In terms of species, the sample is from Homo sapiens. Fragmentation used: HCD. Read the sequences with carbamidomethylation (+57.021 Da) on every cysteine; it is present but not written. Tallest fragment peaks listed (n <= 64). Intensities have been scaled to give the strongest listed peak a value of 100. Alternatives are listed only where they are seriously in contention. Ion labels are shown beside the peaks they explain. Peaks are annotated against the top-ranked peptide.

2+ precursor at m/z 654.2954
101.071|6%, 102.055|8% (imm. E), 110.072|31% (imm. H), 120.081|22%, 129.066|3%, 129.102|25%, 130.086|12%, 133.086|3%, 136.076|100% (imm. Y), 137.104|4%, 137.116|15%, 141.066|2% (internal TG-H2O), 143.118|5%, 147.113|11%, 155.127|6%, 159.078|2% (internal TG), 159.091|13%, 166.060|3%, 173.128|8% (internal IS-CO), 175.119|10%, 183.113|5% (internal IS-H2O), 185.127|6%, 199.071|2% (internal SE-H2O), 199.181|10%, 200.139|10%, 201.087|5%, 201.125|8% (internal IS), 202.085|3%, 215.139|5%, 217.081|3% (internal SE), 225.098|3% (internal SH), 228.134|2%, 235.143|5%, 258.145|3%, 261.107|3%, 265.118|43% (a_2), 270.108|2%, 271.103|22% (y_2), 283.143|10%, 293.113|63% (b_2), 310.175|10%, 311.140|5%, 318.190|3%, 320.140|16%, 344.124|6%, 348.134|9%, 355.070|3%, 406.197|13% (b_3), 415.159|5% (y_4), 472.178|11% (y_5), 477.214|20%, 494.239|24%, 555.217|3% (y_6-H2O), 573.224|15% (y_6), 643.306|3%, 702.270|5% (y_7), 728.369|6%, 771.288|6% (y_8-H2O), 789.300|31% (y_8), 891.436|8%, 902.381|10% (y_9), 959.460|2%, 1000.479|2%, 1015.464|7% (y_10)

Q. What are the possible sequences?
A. YELISETGGSHD (almost certain)

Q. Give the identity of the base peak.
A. The peak at m/z 136.076 is the ion imm. Y, which here means the immonium ion of tyrosine.

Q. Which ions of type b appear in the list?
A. b2 and b3.

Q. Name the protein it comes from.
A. Spermatid perinuclear RNA-binding protein (STRBP, Q96SI9), residues 527 to 538 (shared; other genes: 1).

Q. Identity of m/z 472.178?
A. m/z 472.178 is assigned as y_5, that is, the last 5 residues (GGSHD), charge 1+.